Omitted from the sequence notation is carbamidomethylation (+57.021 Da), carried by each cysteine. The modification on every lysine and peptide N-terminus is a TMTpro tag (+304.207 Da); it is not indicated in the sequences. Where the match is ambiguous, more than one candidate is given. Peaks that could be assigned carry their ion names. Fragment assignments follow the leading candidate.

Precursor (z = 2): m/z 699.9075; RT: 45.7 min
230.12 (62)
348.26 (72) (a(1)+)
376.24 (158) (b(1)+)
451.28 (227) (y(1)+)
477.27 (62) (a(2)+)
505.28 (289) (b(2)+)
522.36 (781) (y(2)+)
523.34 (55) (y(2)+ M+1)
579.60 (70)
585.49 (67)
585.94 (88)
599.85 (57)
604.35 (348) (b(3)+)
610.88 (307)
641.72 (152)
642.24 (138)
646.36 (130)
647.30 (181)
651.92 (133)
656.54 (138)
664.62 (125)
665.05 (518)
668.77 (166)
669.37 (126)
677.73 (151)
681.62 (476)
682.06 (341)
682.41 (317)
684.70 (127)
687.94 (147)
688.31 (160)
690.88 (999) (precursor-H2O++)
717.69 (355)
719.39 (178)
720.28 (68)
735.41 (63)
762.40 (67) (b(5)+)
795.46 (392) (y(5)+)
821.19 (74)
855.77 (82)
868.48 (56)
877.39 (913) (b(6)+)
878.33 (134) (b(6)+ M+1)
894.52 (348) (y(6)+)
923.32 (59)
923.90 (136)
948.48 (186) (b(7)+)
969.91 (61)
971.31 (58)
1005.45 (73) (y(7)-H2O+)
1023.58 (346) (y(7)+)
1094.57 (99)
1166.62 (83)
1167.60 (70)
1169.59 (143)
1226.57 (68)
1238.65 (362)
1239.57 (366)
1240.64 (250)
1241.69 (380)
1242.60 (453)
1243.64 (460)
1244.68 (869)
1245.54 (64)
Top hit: AEVGTDAK, 99%
Mods: only the fixed ones
Theoretical neutral mass: 1397.8011 Da
Precursor error: -0.5 ppm
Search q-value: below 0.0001
Protein match: Alpha-glucosides-binding periplasmic protein AglE (KY5_3136, A0A291Q9P4)
Organism: Streptomyces formicae

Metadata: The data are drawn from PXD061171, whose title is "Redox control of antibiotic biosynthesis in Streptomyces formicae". The origin of the sample is Streptomyces formicae. Recorded for this sample: material: whole-cell biomass; medium: SFM agar; time: 5 days growth. Digest: trypsin. The instrument in this experiment was Orbitrap Eclipse; ions were fragmented by CID. Fragments were measured at unit resolution, so match them within 0.5 m/z.